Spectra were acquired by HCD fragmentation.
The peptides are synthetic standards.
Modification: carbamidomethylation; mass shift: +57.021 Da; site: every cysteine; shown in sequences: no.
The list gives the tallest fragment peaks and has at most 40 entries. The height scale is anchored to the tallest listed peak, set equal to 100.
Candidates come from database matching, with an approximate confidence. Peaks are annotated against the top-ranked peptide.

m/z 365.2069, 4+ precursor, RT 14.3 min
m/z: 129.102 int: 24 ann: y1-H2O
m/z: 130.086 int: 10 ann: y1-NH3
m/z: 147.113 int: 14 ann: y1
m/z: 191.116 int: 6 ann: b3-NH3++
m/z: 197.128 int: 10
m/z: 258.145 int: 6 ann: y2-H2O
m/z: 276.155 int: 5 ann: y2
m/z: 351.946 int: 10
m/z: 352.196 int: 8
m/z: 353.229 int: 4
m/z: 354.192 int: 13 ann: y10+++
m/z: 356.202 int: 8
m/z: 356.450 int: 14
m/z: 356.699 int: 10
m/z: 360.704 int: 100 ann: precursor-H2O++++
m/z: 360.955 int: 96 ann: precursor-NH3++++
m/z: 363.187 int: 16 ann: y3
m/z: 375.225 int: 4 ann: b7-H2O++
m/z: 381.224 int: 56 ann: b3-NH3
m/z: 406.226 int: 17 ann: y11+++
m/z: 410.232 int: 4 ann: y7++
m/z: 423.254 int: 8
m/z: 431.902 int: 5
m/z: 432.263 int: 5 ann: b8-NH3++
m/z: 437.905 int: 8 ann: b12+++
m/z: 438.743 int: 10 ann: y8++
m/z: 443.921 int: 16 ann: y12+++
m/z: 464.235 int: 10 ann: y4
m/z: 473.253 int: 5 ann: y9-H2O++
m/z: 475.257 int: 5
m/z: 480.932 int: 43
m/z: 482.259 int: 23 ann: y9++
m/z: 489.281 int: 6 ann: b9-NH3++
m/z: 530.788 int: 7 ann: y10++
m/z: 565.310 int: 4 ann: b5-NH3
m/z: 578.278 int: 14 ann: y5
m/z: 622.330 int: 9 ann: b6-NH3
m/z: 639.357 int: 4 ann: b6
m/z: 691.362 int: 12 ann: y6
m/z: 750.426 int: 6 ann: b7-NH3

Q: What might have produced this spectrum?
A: QLRPSGKLNTSEK
Probability: 0.99

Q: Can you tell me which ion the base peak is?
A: The signal at m/z 360.704 corresponds to precursor-H2O++++, namely the whole peptide after loss of water.